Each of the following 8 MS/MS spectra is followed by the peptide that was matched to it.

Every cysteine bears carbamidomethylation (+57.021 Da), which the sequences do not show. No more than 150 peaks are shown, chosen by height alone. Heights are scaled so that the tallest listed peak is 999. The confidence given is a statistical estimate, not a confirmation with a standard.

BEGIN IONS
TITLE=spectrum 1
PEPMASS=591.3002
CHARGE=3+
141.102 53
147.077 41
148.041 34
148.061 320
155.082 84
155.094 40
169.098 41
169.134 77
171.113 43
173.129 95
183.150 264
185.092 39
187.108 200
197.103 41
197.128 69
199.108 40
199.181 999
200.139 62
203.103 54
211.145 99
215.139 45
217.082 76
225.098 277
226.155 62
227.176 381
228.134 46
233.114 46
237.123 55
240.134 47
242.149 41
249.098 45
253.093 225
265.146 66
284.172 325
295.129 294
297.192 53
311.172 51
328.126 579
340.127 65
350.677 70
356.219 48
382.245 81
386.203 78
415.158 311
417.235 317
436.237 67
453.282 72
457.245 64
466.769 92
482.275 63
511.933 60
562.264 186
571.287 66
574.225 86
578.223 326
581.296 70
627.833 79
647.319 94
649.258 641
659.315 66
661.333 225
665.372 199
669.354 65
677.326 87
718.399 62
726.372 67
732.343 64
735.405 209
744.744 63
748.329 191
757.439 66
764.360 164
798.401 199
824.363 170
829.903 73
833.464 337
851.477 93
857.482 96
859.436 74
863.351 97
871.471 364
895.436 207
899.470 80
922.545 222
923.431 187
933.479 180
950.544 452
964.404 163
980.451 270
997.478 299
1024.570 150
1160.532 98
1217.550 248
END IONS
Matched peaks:
199.181 a2+
227.176 b2+
328.126 y3+
340.127 int SHD
356.219 b3+
382.245 int KGPV
386.203 int EAKG
415.158 y4+
578.223 y5+
649.258 y6+
748.329 y7+
764.360 y15-H2O++
829.903 y16++
863.351 y8+
964.404 y9+
1024.570 b10+
1160.532 y11+
1217.550 y12+
Ranked matches:
1. LLEAKGPVTDVAYSHDG: 99%
Mods: none; Observed mass: 1770.879 Da; Residues the ladder does not order: A4-K5, P7-V8, H15-G17

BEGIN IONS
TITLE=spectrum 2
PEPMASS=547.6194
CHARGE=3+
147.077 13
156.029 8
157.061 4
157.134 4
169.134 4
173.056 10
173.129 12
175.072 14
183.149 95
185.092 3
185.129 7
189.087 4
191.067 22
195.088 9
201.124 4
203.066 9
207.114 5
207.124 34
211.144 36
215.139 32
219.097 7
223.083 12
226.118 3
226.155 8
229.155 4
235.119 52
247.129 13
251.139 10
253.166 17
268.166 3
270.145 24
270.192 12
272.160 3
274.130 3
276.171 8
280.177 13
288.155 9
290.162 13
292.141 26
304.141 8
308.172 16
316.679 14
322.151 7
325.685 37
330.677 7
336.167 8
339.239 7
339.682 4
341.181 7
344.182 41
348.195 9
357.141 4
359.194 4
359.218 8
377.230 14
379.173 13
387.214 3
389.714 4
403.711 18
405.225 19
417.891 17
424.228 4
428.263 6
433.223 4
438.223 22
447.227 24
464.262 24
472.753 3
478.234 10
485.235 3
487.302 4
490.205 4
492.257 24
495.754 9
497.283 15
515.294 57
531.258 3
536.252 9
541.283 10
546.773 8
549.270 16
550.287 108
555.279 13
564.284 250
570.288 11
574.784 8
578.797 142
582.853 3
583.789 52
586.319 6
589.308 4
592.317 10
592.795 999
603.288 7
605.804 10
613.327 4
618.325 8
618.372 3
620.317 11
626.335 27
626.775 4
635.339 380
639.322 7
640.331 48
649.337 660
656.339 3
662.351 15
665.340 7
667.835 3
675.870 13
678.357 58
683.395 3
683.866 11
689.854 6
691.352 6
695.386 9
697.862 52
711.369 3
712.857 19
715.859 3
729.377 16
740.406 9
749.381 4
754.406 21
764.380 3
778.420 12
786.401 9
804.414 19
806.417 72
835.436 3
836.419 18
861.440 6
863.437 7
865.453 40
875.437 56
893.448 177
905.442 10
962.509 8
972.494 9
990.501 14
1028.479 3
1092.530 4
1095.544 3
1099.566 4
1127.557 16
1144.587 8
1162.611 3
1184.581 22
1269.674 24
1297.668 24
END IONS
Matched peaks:
183.149 int IP-CO
185.092 int SP
189.087 int TS
195.088 int HG
207.124 int PH-CO
211.144 int IP
235.119 int PH
247.129 y2+
253.166 b2-NH3+
268.166 int GIP
270.192 b2+
292.141 int PHG
304.141 int SPH-H2O
308.172 int HGI
322.151 int SPH
330.677 b6-H2O++
339.682 b6++
344.182 y3+
379.173 int SPHG
403.711 b7++
405.225 int PHGI
428.263 b4+
438.223 b8-H2O++
447.227 b8++
487.302 a5+
495.754 b9++
497.283 b5-H2O+
515.294 b5+
555.279 b10-H2O++
564.284 b10++
583.789 b11-H2O++
592.795 b11++
640.331 b12-H2O++
649.337 b12++
678.357 b6+
697.862 b13++
754.406 b14++
764.380 y14++
778.420 a7+
806.417 b7+
835.436 y8+
865.453 a8+
875.437 b8-H2O+
893.448 b8+
962.509 a9+
972.494 b9-H2O+
990.501 b9+
1099.566 a10+
1127.557 b10+
1184.581 b11+
1269.674 a12+
1297.668 b12+
Ranked matches:
1. IRGTSYQSPHGIPID: 99%
Mods: none; Observed mass: 1639.836 Da; Residues the ladder does not order: G3-T4

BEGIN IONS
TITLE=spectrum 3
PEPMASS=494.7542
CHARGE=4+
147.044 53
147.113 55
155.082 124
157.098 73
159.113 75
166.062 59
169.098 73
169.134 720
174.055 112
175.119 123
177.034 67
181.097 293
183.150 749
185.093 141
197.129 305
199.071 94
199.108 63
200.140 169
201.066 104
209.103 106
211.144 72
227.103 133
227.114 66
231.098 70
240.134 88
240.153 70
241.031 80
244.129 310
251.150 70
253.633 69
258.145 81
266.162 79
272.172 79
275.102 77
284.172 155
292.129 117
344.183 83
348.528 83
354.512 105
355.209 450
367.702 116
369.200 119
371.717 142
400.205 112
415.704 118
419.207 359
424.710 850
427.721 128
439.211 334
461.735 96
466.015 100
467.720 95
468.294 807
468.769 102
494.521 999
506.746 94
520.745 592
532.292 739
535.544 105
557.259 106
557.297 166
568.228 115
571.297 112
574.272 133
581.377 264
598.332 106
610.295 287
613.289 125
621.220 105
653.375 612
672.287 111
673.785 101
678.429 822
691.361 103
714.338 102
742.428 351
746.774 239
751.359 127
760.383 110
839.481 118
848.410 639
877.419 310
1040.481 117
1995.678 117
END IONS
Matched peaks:
147.113 y1+
244.129 int SVG
266.162 y2-H2O+
284.172 y2+
355.209 y3+
439.211 b7++
468.294 y4+
468.769 y9++
520.745 b8++
653.375 y6+
839.481 y8+
877.419 b7+
1040.481 b8+
Ranked matches:
1. KRSNEFDYPSVGQLAHK: 99%
Mods: none; Observed mass: 1974.988 Da; Residues the ladder does not order: K1-D7, S10-V11, G12-Q13

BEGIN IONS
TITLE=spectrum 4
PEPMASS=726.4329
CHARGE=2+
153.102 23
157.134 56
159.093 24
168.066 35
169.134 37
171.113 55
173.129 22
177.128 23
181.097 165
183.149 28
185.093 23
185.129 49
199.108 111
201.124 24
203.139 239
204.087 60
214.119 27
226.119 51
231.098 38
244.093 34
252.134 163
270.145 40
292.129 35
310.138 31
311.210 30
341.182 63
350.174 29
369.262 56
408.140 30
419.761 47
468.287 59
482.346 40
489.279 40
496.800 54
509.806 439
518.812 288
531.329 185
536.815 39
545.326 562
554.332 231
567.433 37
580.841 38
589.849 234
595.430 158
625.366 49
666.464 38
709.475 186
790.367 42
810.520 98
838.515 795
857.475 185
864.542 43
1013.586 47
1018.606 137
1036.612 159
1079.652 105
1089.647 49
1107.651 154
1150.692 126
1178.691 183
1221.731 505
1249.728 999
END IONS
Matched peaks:
171.113 int PT-CO
181.097 int PT-H2O
185.129 y2-H2O+
199.108 int PT
203.139 y2+
214.119 int AAA
244.093 int NE
252.134 int PTA-H2O
270.145 int PTA
341.182 int PTAA
369.262 b3+
419.761 b7++
468.287 b8++
482.346 b4+
509.806 b9-H2O++
518.812 b9++
545.326 b10-H2O++
554.332 b10++
567.433 a5+
580.841 b11-H2O++
589.849 b11++
595.430 b5+
625.366 b12++
709.475 b6+
810.520 a7+
838.515 b7+
1018.606 b9-H2O+
1036.612 b9+
1079.652 a10+
1089.647 b10-H2O+
1107.651 b10+
1150.692 a11+
1178.691 b11+
1221.731 a12+
1249.728 b12+
Ranked matches:
1. VLRIINEPTAAAIA: 99%
Mods: none; Observed mass: 1450.851 Da; Residues the ladder does not order: V1-R3, I13-A14

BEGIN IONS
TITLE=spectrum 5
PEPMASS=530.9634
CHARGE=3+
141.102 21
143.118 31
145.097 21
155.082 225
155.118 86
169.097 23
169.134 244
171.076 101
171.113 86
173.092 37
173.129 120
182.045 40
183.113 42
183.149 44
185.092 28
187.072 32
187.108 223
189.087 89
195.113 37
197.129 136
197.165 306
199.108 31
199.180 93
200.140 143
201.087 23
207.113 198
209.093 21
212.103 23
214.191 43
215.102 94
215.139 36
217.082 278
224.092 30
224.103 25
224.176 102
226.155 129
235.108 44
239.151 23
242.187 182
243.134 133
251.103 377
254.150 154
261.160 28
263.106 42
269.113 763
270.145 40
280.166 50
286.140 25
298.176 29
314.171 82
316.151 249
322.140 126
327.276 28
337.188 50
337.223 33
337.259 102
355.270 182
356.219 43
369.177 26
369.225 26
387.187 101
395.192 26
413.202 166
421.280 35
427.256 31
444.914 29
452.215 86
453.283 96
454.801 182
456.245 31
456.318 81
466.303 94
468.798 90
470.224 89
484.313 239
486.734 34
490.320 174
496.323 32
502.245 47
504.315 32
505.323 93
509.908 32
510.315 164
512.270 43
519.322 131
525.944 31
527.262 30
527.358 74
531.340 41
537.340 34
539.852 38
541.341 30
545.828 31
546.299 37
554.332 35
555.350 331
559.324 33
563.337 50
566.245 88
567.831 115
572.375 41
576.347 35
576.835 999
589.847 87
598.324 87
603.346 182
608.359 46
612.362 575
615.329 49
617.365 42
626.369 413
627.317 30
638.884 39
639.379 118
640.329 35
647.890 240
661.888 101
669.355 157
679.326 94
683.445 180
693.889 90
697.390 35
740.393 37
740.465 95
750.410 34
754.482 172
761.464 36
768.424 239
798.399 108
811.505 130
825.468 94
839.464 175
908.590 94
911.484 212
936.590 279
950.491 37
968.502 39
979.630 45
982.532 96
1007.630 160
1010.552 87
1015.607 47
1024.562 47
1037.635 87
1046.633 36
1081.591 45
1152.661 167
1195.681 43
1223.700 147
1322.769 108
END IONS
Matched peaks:
143.118 int VA-CO
155.082 int GP
169.134 b3-H2O++
171.113 int VA
173.092 int EA-CO
187.108 int DV-CO
189.087 int TD-CO
197.129 int PV
200.140 int AK
201.087 int EA
207.113 int AY-CO
214.191 a2+
215.102 int DV
215.139 int LE-CO
217.082 int TD
224.176 b2-H2O+
235.108 int AY
242.187 b2+
243.134 int LE
251.103 y2-H2O+
254.150 int GPV
269.113 y2+
280.166 int PVT-H2O
286.140 int DVA
298.176 int PVT
314.171 int LEA
316.151 int VTD
322.140 y3-H2O+
327.276 a3+
337.259 b3-H2O+
355.270 b3+
356.219 int LLE
387.187 int TDVA
413.202 int PVTD
427.256 int LLEA
456.318 a4+
466.303 b4-H2O+
468.798 b9++
484.313 b4+
510.315 b10-H2O++
512.270 int PVTDV
519.322 b10++
527.358 a5+
537.340 b5-H2O+
555.350 b5+
567.831 b11-H2O++
576.835 b11++
617.365 b12-H2O++
626.369 b12++
661.888 b13++
683.445 b6+
740.465 b7+
908.590 a9+
936.590 b9+
1037.635 b10+
1152.661 b11+
1322.769 b13+
Ranked matches:
1. KLLEAKGPVTDVAYS: 99%
Mods: none; Observed mass: 1589.868 Da; Residues the ladder does not order: K1-L2, P8-V9, Y14-S15

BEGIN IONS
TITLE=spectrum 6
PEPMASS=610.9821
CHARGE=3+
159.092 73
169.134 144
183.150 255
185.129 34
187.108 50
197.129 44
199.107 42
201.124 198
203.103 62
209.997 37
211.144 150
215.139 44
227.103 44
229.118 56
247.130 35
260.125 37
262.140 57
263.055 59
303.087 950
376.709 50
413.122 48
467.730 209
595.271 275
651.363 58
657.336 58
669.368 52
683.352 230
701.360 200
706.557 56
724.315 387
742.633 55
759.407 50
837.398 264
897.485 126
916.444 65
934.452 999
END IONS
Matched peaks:
159.092 immonium W
169.134 int PV-CO
183.150 int PL-CO
197.129 int PV
199.107 int TP
201.124 a2+
211.144 int PL
229.118 b2+
262.140 y2+
467.730 y8++
595.271 y5+
683.352 b6-H2O+
701.360 b6+
724.315 y6+
837.398 y7+
897.485 b8+
916.444 y8-H2O+
934.452 y8+
Ranked matches:
1. DLKWGTPVPLEGFEDK: 90%
Mods: none; Observed mass: 1829.924 Da; Residues the ladder does not order: D1-L2, K3-T6, P7-V8, G12-E14, D15-K16

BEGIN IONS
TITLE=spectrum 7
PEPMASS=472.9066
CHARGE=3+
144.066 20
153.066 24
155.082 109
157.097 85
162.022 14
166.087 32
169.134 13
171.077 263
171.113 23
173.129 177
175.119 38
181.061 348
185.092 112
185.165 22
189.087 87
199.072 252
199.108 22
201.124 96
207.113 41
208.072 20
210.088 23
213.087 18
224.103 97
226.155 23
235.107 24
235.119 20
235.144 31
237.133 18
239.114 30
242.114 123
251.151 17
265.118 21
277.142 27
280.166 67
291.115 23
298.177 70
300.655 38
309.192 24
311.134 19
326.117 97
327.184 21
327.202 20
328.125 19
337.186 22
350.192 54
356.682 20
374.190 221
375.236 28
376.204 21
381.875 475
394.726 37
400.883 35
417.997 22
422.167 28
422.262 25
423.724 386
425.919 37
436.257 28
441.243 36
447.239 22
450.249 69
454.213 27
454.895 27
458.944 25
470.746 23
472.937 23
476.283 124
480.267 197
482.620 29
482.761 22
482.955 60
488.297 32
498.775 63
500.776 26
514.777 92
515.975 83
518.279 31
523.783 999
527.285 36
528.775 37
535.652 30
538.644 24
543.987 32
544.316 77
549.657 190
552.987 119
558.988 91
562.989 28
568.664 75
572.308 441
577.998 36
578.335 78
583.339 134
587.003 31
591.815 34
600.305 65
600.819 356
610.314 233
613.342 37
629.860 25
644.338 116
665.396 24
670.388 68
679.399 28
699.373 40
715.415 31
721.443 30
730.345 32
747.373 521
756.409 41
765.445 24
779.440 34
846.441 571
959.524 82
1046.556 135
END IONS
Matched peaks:
155.082 int GP
157.097 int PS-CO
166.087 y1+
173.129 int SI-CO
185.092 int PS
189.087 a2+
199.072 b2-H2O+
201.124 int SI
224.103 int SGP-H2O
237.133 int VH
242.114 int SGP
280.166 int PSI-H2O
298.177 int PSI
326.117 y2+
374.190 y5++
381.875 y9+++
400.883 y10+++
422.262 int HRK
423.724 y6++
454.213 y3+
480.267 y7++
514.777 y8-H2O++
523.783 y8++
572.308 y9++
591.815 y10-H2O++
600.819 y10++
610.314 y4+
644.338 y11++
730.345 y5-NH3+
747.373 y5+
846.441 y6+
959.524 y7+
1046.556 y8+
Ranked matches:
1. ESGPSIVHRKCF: 99%
Mods: only the fixed ones; Observed mass: 1415.698 Da; Residues the ladder does not order: none

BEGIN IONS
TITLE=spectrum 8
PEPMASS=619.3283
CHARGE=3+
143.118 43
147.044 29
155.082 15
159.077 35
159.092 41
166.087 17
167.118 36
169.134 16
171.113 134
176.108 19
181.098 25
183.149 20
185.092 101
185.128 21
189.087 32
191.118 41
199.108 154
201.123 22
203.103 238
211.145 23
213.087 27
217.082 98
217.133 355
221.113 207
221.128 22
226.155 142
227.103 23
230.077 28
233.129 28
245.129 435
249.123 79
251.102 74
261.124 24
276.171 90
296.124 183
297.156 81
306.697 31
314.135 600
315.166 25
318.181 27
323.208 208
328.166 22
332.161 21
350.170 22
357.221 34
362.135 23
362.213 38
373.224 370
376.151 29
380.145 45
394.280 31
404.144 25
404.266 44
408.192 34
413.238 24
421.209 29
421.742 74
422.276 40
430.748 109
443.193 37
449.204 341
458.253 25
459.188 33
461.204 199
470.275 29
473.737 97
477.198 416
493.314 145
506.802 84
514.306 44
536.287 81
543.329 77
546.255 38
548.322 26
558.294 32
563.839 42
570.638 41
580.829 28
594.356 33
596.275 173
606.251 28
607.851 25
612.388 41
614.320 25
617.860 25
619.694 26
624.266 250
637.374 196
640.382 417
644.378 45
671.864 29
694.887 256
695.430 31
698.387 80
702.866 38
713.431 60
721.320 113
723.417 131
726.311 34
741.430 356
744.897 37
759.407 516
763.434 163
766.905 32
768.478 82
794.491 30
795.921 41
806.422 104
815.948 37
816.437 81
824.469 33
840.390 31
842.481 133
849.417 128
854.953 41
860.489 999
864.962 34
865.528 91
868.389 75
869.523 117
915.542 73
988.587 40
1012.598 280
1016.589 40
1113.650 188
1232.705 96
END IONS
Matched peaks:
203.103 y2-H2O+
217.133 a2+
221.113 y2+
245.129 b2+
296.124 int PTD-H2O
314.135 int PTD
318.181 a3+
323.208 int KPP
328.166 b3-H2O+
350.170 y3-H2O+
362.135 int TDY-H2O
373.224 int PFK
376.151 int DYP
380.145 int TDY
408.192 int YPF
421.209 y4-H2O+
421.742 y8-H2O++
422.276 int PPKV
430.748 y8++
443.193 b4-H2O+
461.204 b4+
470.275 int PFKP
477.198 int PTDY
493.314 int PPKVA
536.287 int YPFK
543.329 int PKVAF
596.275 a5+
606.251 b5-H2O+
607.851 y11-H2O++
624.266 b5+
640.382 int PPKVAF
644.378 int PKVAFT
698.387 y12++
721.320 b6+
744.897 b13++
763.434 y7+
806.422 y14++
840.390 a7+
842.481 y8-H2O+
854.953 y15++
860.489 y8+
868.389 b7+
988.587 y9+
1232.705 y11+
Ranked matches:
1. FPTDYPFKPPKVAFTT: 99%
Mods: none; Observed mass: 1854.963 Da; Residues the ladder does not order: T3-D4, P10-A13

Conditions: The study identifies MHC class II peptides from Francisella tularensis presented by mouse bone marrow-derived dendritic cells infected with the LVS strain or its dsbA deletion mutant, with lipopolysaccharide-stimulated uninfected cells as controls. It also compares the proteomes of in vitro cultured LVS and LVS dsbA mutant bacteria by label-free quantitation. The samples were not digested with a protease. Which instrument? Q Exactive.